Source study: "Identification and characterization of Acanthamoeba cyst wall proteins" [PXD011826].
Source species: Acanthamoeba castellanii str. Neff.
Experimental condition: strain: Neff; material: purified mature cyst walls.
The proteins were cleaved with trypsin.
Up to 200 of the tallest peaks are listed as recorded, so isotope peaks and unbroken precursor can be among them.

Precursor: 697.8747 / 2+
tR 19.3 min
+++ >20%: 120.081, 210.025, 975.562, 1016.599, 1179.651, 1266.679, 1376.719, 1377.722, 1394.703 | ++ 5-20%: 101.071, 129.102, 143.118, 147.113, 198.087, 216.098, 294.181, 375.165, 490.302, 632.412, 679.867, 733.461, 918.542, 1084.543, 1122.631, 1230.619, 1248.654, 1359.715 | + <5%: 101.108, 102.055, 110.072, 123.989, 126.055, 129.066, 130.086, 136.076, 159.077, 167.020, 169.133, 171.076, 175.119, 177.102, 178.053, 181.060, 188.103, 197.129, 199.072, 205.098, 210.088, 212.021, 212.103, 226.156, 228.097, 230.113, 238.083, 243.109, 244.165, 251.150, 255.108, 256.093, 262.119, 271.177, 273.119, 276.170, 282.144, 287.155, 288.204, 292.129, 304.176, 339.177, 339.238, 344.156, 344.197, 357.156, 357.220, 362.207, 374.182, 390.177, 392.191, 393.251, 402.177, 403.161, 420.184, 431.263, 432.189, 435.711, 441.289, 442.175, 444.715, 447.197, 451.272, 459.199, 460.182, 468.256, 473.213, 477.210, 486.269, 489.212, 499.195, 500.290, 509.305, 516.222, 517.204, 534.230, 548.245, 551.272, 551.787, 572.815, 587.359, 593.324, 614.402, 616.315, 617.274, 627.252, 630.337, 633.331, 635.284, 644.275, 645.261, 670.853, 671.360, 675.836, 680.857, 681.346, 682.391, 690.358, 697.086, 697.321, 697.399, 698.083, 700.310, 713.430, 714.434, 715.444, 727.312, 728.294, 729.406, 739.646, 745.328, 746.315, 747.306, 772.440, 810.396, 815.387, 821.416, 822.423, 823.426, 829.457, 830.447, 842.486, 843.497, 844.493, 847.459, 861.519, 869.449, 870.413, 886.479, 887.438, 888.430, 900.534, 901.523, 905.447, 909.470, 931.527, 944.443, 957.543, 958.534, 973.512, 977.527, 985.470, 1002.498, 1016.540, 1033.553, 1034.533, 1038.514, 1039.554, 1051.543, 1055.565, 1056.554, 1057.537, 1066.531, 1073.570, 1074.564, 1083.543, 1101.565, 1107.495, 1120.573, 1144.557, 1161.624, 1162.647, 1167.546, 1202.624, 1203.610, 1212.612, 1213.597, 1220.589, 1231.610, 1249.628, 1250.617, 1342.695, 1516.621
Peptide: QSGFGGQTK[+14.0157]PVFK
Conf.: 90%
Elemental formula: C64H99N17O18
Calculated monoisotopic mass: 1393.7354 Da
Precursor error: -0.4 ppm
Matched intensity: 40%
Bond coverage: 12 of 12
Protein: Ribosomal protein L44, putative (ACA1_325250, L8GNY6)
Protein positions: 48-60
Neutral mass: 1393.735 Da
Order not shown by the fragments: none
What each peak is: [(101.071, "a1"), (101.108, "imm. K"), (120.081, "imm. F"), (129.102, "y1-H2O"), (130.086, "y1-NH3"), (147.113, "y1"), (169.133, "internal PV-CO"), (177.102, "internal GF-CO"), (188.103, "a2"), (197.129, "internal PV"), (198.087, "b2-H2O"), (199.072, "b2-NH3"), (205.098, "internal GF"), (212.103, "internal QT-H2O"), (216.098, "b2"), (226.156, "internal TK[+14.0157]-H2O"), (230.113, "internal QT"), (243.109, "internal GGQ"), (244.165, "internal TK[+14.0157]"), (255.108, "b3-H2O"), (256.093, "b3-NH3"), (262.119, "internal GFG"), (273.119, "b3"), (276.170, "y2-H2O"), (292.129, "internal SGF"), (294.181, "y2"), (339.238, "internal K[+14.0157]PV"), (344.156, "internal GGQT"), (344.197, "internal PVF"), (390.177, "internal FGGQ"), (392.191, "a4"), (393.251, "y3"), (402.177, "b4-H2O"), (403.161, "b4-NH3"), (420.184, "b4"), (431.263, "y7++"), (444.715, "b9-NH3++"), (459.199, "b5-H2O"), (460.182, "b5-NH3"), (477.210, "b5"), (490.302, "y4"), (516.222, "b6-H2O"), (517.204, "b6-NH3"), (534.230, "b6"), (616.315, "b12-NH3++"), (632.412, "y5"), (644.275, "b7-H2O"), (645.261, "b7-NH3"), (715.444, "y6-H2O"), (733.461, "y6"), (745.328, "b8-H2O"), (746.315, "b8-NH3"), (844.493, "y7-NH3"), (861.519, "y7"), (887.438, "b9-H2O"), (900.534, "y8-H2O"), (905.447, "b9"), (918.542, "y8"), (957.543, "y9-H2O"), (958.534, "y9-NH3"), (975.562, "y9"), (985.470, "b10-NH3"), (1002.498, "b10"), (1073.570, "a11"), (1084.543, "b11-NH3"), (1101.565, "b11"), (1122.631, "y10"), (1179.651, "y11"), (1230.619, "b12-H2O"), (1266.679, "y12")]